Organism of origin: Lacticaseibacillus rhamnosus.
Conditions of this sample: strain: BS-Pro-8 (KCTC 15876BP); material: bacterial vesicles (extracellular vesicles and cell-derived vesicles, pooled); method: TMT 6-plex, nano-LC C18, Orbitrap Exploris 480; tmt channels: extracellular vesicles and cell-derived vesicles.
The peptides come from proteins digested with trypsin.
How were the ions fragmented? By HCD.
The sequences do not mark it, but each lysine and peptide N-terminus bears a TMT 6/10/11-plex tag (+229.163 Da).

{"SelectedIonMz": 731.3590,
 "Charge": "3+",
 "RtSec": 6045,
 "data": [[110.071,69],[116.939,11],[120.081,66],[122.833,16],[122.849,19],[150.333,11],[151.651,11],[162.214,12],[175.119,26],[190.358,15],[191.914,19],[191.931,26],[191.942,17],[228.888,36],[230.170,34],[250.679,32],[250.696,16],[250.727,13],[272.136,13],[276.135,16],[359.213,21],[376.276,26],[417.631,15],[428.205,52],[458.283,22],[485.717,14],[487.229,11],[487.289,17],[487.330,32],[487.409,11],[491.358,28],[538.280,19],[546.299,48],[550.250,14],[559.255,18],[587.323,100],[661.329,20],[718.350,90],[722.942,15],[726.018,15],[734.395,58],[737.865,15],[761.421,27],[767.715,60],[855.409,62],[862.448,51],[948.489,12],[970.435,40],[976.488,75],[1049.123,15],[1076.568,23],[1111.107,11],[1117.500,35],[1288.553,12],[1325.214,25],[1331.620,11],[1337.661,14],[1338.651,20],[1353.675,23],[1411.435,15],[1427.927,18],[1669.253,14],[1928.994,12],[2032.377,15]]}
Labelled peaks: 175.119 y1 +R | 546.299 y5 | 661.329 y6 +D | 718.350 y7 +G | 855.409 y8 +H | 428.205 y8^2 | 970.435 y9 +D | 485.717 y9^2 | 1117.500 y10 +F | 559.255 y10^2 | 359.213 b1 +E | 458.283 b2 +V | 587.323 b3 +E | 734.395 b4 +F | 862.448 b5 +Q | 976.488 b6 +N | 1337.661 b9 +VFD | 737.865 b10^2 +H | 272.136 y2-17 | 550.250 y10-18^2 | 276.135 FQ internal | 110.071 H immonium | 120.081 F immonium | 230.170 whole tag
Possible peptides:
1. EVEFQNVFDHGDSVANR (confidence 99%)
Molecular formula: C92[13C]4H143N26[15N]O32
Monoisotopic mass: 2191.0497 Da
Precursor error: +2.5 ppm
Intensity explained: 56%
Backbone bonds with an ion: 13 of 16
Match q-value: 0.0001
Source protein: Ribonuclease P protein component (rnpA, A0AB74I9F7)
Protein positions: 62-78
Precursor neutral mass: 2191.055 Da